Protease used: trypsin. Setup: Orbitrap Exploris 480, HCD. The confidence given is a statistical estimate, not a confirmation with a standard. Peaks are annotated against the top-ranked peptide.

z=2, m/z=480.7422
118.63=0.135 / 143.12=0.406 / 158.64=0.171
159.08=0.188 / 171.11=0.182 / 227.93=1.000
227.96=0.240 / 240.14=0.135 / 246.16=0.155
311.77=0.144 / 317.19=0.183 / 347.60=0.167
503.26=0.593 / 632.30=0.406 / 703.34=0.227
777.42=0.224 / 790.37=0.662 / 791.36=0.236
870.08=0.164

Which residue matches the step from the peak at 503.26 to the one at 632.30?
Difference 129.04, in line with glutamate (E) (residue mass 129.04).

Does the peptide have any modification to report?
No, none to report.

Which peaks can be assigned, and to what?
143.12 = a2+; 159.08 = int(SA); 171.11 = b2+; 240.14 = b3-H2O+; 317.19 = y3+; 503.26 = y5+; 632.30 = y6+; 703.34 = y7+; 790.37 = y8+

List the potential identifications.
* GLSAEGEAAR, 0.99

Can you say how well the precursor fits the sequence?
The computed m/z is 480.7409; the error is therefore +2.7 ppm.

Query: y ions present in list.
y3, y5, y6, y7 and y8.

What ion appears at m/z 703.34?
m/z 703.34 is due to y7+, that is, the last 7 residues (AEGEAAR), charge 1+.

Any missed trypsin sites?
None were missed.